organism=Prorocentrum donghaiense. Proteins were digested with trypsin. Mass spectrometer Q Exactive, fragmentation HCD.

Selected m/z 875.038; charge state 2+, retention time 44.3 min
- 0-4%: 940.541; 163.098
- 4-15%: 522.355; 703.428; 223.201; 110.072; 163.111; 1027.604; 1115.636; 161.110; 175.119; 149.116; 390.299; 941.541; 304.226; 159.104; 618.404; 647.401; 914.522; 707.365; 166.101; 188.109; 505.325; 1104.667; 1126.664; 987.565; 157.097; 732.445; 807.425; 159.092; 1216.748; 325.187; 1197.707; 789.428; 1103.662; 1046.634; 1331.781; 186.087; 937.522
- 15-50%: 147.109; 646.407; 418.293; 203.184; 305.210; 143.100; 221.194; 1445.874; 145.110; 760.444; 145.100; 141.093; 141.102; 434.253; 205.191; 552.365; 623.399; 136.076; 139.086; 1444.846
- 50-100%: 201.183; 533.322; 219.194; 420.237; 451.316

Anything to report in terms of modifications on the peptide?
Yes. To be listed: an iTRAQ 8-plex tag on the N-terminus and an iTRAQ 8-plex tag on K11.

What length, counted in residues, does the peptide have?
It contains 11 residues.

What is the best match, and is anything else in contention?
{"[iTRAQ8plex]-IDLGPNLVATK[iTRAQ8plex]": "secure, 99%"}

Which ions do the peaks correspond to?
305.210 [tag ion]; 325.187 [int(PNL)]; 390.299 [a(1)]; 418.293 [b(1)]; 451.316 [y(1)]; 505.325 [a(2)]; 533.322 [b(2)]; 552.365 [y(2)]; 618.404 [a(3)]; 623.399 [y(3)]; 646.407 [b(3)]; 703.428 [b(4)]; 914.522 [b(6)]; 1027.604 [b(7)]; 1046.634 [y(7)]; 1103.662 [y(8)]; 1104.667 [y(8) 13C]; 1126.664 [b(8)]; 1197.707 [b(9)]; 1216.748 [y(9)]; 1331.781 [y(10)]

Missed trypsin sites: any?
Missed sites: 0.

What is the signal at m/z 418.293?
You are looking at b(1) at m/z 418.293, which corresponds to the first residue (I), charge 1+.

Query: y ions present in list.
y1, y2, y3, y7, y8, y9 and y10.